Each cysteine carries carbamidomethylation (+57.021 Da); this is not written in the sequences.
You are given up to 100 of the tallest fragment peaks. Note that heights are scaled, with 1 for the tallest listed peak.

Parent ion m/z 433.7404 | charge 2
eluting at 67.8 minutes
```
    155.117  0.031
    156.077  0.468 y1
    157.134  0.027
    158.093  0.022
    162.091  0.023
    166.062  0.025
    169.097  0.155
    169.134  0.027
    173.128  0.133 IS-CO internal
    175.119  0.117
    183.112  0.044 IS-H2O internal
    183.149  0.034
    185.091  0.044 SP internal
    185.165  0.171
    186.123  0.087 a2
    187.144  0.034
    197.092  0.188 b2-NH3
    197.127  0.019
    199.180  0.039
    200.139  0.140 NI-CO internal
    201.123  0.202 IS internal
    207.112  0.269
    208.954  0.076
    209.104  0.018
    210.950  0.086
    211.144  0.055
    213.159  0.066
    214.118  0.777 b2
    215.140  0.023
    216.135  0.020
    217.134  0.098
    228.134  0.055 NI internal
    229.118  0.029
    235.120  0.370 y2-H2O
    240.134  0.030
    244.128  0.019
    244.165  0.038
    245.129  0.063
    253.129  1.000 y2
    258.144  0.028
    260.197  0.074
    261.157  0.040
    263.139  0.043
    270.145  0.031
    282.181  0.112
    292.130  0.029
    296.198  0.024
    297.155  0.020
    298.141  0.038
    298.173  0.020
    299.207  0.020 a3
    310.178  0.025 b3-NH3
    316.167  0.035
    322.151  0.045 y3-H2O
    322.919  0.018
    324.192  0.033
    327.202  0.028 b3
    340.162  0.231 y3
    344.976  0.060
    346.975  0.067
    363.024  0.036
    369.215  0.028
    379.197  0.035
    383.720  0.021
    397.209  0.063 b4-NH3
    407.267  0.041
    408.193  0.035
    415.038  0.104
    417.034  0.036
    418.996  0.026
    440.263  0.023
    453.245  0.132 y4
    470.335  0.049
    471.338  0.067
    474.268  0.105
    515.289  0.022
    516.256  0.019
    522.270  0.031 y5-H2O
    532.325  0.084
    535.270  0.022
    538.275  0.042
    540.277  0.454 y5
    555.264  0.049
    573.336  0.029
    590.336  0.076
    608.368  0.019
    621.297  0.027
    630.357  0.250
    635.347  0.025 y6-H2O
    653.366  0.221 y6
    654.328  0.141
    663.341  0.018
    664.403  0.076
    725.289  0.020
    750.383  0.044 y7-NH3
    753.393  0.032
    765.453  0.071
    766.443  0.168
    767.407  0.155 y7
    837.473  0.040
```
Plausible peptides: {"VNISLSPH": "firm, 99%"}
PTMs: none; Precursor mass error: +0.6 ppm; Matched intensity: 55%; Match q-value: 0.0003; Protein's organism: Aquifex aeolicus; Measured neutral mass: 865.466 Da; Termini: one end was not made by the enzyme; Order not shown by the fragments: none

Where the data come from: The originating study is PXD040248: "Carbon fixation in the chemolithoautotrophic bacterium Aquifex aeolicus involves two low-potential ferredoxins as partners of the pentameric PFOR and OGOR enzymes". Sample from Aquifex aeolicus. Conditions of this sample: strain: VF5; material: cells; medium: SME mineral medium with thiosulfate under H2/CO2; time: late exponential phase; extract: total protein extract (5% SDS), S-Trap digestion. Proteolysis: trypsin. Which instrument and fragmentation? Q Exactive and HCD.